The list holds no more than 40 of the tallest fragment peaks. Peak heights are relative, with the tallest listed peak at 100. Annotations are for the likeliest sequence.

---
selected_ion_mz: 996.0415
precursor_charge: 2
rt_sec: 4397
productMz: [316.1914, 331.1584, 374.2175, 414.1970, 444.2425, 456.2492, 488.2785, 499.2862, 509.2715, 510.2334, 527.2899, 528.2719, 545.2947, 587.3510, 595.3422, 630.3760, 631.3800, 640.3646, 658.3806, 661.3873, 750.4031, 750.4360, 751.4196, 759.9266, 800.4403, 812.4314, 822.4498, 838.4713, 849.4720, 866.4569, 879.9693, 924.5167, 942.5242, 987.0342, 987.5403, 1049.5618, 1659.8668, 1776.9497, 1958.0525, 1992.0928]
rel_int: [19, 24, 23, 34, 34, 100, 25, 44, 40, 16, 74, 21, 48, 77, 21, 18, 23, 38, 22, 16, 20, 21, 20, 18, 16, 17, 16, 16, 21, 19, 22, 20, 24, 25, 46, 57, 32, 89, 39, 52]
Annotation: 488.2785 [y4], 587.3510 [y5], 750.4031 [y6], 849.4720 [y7], 1049.5618 [y9], 1776.9497 [y17], 316.1914 [b3], 545.2947 [b6], 658.3806 [b7], 942.5242 [b10], 879.9693 [y17-18(2+)], 456.2492 [b5-18], 527.2899 [b6-18], 640.3646 [b7-18], 924.5167 [b10-18], 987.0342 [precursor-18(2+)], 987.5403 [precursor-17(2+)], 331.1584 [internal TGTA]
Best hit: TITGTALGNLAEVYVEAIR
Estimated confidence: very high
PTMs: none
Cleavages seen: 9 of 18
Neutral mass: 1990.068 Da
Residues the ladder does not order: T1-I2, G4-A6, G8-L10, A11-E12, E16-R19

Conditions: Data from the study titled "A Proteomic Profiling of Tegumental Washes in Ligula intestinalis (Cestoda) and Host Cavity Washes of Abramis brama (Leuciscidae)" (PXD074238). Sample conditions: extract: PBS wash with protease inhibitors. For digestion, trypsin was used. Data were collected on timsTOF Pro.